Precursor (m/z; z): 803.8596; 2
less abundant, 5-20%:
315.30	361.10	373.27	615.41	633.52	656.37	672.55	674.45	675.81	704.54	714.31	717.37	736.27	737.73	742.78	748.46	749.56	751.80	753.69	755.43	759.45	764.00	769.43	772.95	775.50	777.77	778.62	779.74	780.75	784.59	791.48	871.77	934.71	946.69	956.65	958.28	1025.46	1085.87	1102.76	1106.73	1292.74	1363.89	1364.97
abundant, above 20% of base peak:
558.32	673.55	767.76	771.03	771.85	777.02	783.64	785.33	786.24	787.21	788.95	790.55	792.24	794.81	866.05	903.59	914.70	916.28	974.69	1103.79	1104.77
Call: SSESIEATEN(+0.98)GADAPK
ID confidence: 0.98
PTMs: deamidation on N10 | Chemical formula: C64H103N17O31 | Calculated mass: 1605.7006 Da | Precursor error: +2.5 ppm | Bond coverage: 7 of 15 | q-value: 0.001 | Protein match: Uncharacterized protein (SELMODRAFT_445444, D8SIQ8) | Order not fixed by the main ion series: S1-I5, T8-E9, N10-G11, A12-D13, P15-K16
Annotated peaks:
1103.79 → y11
794.81 → prec-H2O(2+)
974.69 → y10
903.59 → y9
1104.77 → y11+i
673.55 → y7
633.52 → b6
1106.73 → b11
1363.89 → b14
1364.97 → b14+i
1292.74 → b13
934.71 → b9
315.30 → y3
956.65 → y10-H2O
615.41 → b6-H2O
373.27 → b4-H2O
704.54 → b7
674.45 → y7+i

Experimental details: Source species: Selaginella moellendorffii. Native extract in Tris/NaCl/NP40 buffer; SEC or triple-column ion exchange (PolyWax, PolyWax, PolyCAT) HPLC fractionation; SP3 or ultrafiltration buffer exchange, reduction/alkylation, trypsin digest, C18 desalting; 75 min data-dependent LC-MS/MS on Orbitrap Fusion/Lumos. Sample details: run type: fraction series; material: green tissue; extract: native protein extract, size exclusion chromatography; fraction: SEC fraction 06. Proteolytic enzyme: trypsin. Instrument for these spectra: Orbitrap Fusion Lumos. Expect fragment mass errors of up to 0.5 m/z.